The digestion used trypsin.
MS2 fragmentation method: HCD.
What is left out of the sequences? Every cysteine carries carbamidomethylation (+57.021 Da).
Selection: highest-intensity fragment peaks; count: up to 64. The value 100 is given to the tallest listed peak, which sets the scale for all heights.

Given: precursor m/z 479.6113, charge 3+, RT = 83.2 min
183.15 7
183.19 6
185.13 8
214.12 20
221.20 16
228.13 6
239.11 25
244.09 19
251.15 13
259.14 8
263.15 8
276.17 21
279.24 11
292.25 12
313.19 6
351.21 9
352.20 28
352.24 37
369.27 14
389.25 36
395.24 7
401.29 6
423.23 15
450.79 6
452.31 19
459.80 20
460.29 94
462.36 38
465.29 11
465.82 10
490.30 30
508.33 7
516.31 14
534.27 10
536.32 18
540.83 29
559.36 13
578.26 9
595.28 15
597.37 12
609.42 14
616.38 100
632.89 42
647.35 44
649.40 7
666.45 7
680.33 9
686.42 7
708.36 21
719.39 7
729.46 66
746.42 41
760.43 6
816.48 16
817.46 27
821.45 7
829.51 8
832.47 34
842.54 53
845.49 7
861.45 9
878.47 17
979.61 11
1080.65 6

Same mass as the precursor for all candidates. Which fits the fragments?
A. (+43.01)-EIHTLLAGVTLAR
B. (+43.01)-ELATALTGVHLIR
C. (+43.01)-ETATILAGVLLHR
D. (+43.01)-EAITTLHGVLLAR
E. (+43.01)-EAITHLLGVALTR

Option E, (+43.01)-EAITHLLGVALTR.

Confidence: firm
Assignments: {"185.13": "internal AI", "228.13": "internal GVA", "239.11": "internal TH", "244.09": "b(2)", "251.15": "internal HL", "259.14": "y(2)-NH3", "276.17": "y(2)", "352.20": "internal ITH", "389.25": "y(3)", "423.23": "internal AITH", "460.29": "y(4)", "490.30": "y(9)^2", "540.83": "y(10)^2", "559.36": "y(5)", "595.28": "b(5)", "597.37": "y(11)^2", "616.38": "y(6)", "632.89": "y(12)^2", "708.36": "b(6)", "729.46": "y(7)", "821.45": "b(7)", "842.54": "y(8)", "878.47": "b(8)", "979.61": "y(9)", "1080.65": "y(10)"}